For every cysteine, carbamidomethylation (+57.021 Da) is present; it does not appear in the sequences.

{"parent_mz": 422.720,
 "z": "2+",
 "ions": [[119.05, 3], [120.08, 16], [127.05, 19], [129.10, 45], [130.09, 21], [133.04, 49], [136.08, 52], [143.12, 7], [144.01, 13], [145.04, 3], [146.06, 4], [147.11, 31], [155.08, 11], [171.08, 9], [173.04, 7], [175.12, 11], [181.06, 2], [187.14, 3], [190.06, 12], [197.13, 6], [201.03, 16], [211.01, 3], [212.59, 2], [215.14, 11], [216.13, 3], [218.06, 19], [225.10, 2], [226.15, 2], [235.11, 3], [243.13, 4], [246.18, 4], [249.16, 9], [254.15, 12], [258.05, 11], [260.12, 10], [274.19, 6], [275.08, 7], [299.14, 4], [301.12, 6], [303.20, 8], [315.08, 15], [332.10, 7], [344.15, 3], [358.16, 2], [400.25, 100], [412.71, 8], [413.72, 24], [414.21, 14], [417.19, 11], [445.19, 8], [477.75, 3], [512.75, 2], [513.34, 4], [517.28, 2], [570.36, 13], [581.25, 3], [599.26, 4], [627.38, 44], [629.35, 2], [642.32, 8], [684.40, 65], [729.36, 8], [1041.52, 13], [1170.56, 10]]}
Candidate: CGGGLPGVK, probability 0.99
Chemical formula: C35H61N11O11S | Matched intensity: 61% | Backbone bonds with an ion: 8 of 8 | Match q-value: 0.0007 | From protein: Brevican core protein (BCAN, Q96GW7) | Precursor neutral mass: 843.425 Da
What each peak is: {"y1-H2O": 129.10, "y1-NH3": 130.09, "a1": 133.04, "y1": 147.11, "internal PG": 155.08, "a2": 190.06, "b2": 218.06, "y2": 246.18, "internal PGV": 254.15, "b3": 275.08, "y3": 303.20, "b4": 332.10, "y4": 400.25, "precursor-H2O^2+": 413.72, "precursor-NH3^2+": 414.21, "a5": 417.19, "b5": 445.19, "y5": 513.34, "y6": 570.36, "b7-H2O": 581.25, "b7": 599.26, "y7": 627.38, "y8": 684.40}

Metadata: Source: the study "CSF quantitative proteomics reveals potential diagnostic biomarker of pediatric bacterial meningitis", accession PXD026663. Organism: Homo sapiens. Sample conditions: material: cerebrospinal fluid. Protease for the digest: trypsin. Mass spectrometer: Q Exactive. Multiply charged fragments may be listed at their singly charged m/z, since the data were charge-deconvoluted.